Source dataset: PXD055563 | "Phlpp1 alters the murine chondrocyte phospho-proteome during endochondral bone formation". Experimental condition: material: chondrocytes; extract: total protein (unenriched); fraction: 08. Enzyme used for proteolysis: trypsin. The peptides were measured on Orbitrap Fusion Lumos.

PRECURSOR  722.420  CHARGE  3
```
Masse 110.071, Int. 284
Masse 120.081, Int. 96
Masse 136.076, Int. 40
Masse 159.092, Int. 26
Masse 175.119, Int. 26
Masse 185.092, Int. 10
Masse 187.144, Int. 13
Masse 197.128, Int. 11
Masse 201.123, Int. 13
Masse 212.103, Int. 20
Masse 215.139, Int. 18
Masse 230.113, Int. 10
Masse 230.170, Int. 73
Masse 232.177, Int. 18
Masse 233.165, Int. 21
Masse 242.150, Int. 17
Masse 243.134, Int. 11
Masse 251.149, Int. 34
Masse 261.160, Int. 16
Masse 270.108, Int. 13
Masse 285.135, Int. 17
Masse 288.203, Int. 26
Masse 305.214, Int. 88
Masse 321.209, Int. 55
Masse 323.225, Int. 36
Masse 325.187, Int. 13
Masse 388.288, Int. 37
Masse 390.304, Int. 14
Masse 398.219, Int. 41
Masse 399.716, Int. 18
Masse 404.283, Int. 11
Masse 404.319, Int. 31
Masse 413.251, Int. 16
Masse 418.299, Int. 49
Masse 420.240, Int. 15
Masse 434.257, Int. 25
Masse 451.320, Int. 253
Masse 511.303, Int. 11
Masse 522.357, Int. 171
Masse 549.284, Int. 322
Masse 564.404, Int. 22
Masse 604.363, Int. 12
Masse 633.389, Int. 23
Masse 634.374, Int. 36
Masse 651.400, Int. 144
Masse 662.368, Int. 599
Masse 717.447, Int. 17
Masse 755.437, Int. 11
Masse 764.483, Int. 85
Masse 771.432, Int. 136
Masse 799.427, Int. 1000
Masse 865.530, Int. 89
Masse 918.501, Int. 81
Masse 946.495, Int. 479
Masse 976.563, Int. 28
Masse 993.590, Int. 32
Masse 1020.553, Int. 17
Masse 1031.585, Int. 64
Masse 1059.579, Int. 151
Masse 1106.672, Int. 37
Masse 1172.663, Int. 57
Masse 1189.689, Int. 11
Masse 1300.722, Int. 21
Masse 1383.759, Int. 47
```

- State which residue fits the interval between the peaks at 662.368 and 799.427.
  Between the peaks lies a gap of 137.059, matching histidine (H), for which the residue mass is 137.059.

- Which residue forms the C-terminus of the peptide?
  Lysine (K).

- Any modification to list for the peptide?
  Yes. Present: a TMTpro tag on the N-terminus and a TMTpro tag on K13.

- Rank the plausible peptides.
  (+304.21)-EDIHFILQTLEAK(+304.21) (confidence 0.99)

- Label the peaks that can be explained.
  110.071 (immonium H) | 120.081 (immonium F) | 187.144 (TL-CO internal) | 197.128 (TL-H2O internal) | 212.103 (QT-H2O internal) | 215.139 (TL internal) | 230.113 (QT internal) | 233.165 (FI-CO internal) | 242.150 (LQ internal) | 243.134 (LE internal) | 251.149 (IH internal) | 261.160 (FI internal) | 285.135 (HF internal) | 305.214 (intact tag) | 398.219 (IHF internal) | 434.257 (b1) | 451.320 (y1) | 511.303 (IHFI internal) | 522.357 (y2) | 549.284 (b2) | 633.389 (y3-H2O) | 634.374 (a3) | 651.400 (y3) | 662.368 (b3) | 764.483 (y4) | 771.432 (a4) | 799.427 (b4) | 865.530 (y5) | 918.501 (a5) | 946.495 (b5) | 976.563 (y6-NH3) | 993.590 (y6) | 1031.585 (a6) | 1059.579 (b6) | 1106.672 (y7) | 1172.663 (b7) | 1300.722 (b8) | 1383.759 (b9-H2O)

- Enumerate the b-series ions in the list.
  b1, b2, b3, b4, b5, b6, b7 and b8.

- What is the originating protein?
  Ribonuclease P protein subunit p38 (Rpp38, Q80UU2), residues 39 to 51.

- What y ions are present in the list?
  y1, y2, y3, y4, y5, y6 and y7.

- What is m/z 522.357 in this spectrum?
  For m/z 522.357, the assignment is y2: the last 2 residues (AK), charge 1+.